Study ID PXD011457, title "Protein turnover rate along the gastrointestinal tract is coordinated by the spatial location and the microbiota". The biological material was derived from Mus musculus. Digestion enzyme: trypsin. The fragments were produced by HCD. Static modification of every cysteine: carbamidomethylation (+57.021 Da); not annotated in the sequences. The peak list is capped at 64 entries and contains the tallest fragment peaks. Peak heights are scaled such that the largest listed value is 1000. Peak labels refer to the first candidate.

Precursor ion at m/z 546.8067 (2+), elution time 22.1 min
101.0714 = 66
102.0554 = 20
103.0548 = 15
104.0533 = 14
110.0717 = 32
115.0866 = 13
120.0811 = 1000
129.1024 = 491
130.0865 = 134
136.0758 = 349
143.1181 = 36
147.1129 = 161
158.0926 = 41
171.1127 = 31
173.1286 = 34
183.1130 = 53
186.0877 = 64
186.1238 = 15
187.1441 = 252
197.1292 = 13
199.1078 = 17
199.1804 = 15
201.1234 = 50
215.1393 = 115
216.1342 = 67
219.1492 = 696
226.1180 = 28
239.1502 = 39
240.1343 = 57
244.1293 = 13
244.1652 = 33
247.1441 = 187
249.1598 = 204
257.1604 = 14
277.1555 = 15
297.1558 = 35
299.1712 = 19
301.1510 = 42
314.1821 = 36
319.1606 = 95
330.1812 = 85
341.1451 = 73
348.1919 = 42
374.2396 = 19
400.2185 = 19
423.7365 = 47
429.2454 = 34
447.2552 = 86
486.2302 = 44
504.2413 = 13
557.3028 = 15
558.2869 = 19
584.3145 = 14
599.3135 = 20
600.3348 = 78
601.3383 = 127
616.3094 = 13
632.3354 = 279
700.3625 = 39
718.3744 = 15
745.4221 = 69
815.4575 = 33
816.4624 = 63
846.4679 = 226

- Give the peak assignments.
  y1 (147.1129), y3 (319.1606), y4 (447.2552), y6 (632.3354), y7 (745.4221), y8 (846.4679), y8^2 (423.7365), b2 (247.1441), b3 (348.1919), y1-18 (129.1024), y1-17 (130.0865), y2-18 (244.1293), y3-18 (301.1510), y4-18 (429.2454), y5-18 (557.3028), y5-17 (558.2869), b3-18 (330.1812), a2 (219.1492), internal LG-28 (143.1181), internal GQ-28 (158.0926), internal LG (171.1127), internal VT-28 (173.1286), internal VT-18 (183.1130), internal GQ (186.0877), internal KG (186.1238), internal TL-28 (187.1441), internal TL-18 (197.1292), internal VT (201.1234), internal TL (215.1393), internal QK (257.1604), internal LGQ (299.1712), internal GQK (314.1821), internal TLGQ (400.2185), imm Q (101.0714), imm F (120.0811)

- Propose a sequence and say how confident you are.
  1. FVTLGQKGDK: firm

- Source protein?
  Mucin 17, cell surface associated (Muc17, E9PWP7), residues 4332 to 4341.

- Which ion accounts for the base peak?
  The peak at m/z 120.0811 is imm F: the immonium ion of phenylalanine.

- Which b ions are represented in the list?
  b2 and b3.

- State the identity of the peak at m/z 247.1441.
  m/z 247.1441: b2, the first 2 residues (FV), charge 1+.